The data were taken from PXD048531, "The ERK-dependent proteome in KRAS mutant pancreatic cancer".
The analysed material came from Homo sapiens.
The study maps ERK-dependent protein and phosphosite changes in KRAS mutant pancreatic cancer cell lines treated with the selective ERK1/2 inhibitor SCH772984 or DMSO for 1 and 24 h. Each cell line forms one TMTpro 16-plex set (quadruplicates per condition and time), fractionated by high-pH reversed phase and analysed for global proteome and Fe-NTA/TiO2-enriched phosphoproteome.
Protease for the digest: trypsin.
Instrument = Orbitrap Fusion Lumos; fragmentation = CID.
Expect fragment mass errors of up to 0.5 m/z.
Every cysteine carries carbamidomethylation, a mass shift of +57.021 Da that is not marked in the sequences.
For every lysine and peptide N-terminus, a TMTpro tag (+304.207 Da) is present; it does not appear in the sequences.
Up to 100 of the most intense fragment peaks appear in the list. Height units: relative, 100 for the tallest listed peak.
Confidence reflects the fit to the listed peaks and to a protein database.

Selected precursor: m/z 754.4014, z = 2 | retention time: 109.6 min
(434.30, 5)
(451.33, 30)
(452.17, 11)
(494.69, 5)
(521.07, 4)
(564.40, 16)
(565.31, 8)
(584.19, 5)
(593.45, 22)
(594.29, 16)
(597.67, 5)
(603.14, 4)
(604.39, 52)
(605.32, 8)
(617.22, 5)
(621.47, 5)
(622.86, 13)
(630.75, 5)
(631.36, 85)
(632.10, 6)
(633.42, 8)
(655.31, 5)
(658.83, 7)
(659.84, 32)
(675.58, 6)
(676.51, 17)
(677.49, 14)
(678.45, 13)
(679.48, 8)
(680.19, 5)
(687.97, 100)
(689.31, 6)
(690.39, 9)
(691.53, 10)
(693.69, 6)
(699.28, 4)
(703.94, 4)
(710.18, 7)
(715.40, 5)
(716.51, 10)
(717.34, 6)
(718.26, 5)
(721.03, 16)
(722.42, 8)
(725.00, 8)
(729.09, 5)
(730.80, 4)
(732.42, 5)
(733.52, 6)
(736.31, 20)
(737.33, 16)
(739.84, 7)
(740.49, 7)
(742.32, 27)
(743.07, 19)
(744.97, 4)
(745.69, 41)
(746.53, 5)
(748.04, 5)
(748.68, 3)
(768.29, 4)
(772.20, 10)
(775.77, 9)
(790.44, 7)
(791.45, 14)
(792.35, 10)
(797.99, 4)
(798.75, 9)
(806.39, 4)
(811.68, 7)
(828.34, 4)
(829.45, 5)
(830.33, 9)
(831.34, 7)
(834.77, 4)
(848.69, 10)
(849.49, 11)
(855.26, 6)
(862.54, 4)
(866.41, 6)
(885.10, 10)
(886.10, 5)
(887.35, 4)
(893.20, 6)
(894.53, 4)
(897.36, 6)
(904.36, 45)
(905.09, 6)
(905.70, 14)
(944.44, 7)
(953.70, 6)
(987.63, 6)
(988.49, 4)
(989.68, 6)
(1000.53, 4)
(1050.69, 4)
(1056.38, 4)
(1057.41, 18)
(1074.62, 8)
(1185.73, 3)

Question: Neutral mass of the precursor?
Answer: By the relation M = (m/z − 1.00728) × 2, M is 1506.788 Da.

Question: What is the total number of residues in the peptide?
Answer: 11 residues long.

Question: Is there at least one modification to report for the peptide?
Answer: No reportable modification.

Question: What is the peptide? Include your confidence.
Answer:
1. EGIPALDNFLD - 98%

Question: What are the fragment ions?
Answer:
m/z 736.31: y6
m/z 904.36: y8
m/z 1074.62: y10
m/z 434.30: b1
m/z 604.39: b3
m/z 772.20: b5
m/z 1000.53: b7
m/z 887.35: y8-NH3
m/z 1057.41: y10-NH3
m/z 745.69: prec-H2O^2

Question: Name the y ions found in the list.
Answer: y6, y8 and y10.

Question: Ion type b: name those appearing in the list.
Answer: b1, b3, b5 and b7.

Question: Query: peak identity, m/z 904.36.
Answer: m/z 904.36: y8, the last 8 residues (PALDNFLD), charge 1+.

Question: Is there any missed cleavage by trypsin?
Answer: No site was missed.